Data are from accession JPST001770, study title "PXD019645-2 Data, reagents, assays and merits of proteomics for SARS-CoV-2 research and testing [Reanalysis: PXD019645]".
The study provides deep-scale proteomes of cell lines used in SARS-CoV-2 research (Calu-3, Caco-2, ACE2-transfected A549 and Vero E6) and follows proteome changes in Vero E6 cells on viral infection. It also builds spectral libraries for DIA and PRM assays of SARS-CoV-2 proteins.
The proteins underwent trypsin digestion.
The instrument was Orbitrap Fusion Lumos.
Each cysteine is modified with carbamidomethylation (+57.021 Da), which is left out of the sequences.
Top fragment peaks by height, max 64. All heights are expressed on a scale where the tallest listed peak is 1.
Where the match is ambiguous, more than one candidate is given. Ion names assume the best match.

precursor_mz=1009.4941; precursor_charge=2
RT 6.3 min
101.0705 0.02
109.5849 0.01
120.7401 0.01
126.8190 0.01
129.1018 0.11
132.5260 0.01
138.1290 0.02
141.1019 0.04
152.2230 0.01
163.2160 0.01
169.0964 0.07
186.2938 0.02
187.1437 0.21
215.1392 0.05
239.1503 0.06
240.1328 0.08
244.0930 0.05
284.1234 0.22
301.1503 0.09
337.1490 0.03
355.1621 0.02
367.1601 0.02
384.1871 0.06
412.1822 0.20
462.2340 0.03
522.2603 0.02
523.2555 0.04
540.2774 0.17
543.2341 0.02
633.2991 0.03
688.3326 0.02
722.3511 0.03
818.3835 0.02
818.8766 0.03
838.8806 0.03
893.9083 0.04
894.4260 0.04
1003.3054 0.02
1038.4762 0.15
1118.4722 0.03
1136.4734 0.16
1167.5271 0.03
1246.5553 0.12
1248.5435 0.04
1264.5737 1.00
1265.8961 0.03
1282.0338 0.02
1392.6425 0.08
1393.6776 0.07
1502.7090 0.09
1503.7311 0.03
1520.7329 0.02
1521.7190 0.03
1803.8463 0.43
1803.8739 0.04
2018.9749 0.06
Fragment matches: 1264.57 y9, 1803.85 y14, 284.12 internal PAD, 187.14 a2, 412.18 internal PADQ, 540.28 internal PADQK, 1038.48 y7, 129.10 y1-H2O, 1502.71 y11-H2O, 1393.68 b12, 169.10 internal PA, 244.09 internal DQ, 215.14 b2, 141.10 internal PA-CO, 893.91 y14-NH3++, 1167.53 y8, 462.23 y3, 722.35 y5, 1520.73 y11, 101.07 imm Q, 543.23 internal PECR, 818.38 y12++
Candidate: TLPADQKPECRPYWEK
Reliability: 99%
Close rivals: none in contention
Modified residues: only the fixed ones; Formula: C90H136N24O27S; Calculated monoisotopic mass: 2016.9727 Da; Mass error: +0.4 ppm; Bond coverage: 9 of 15; Stretches of unproven order: T1-L2, P3-A4, Q6-K7, C10-R11, W14-K16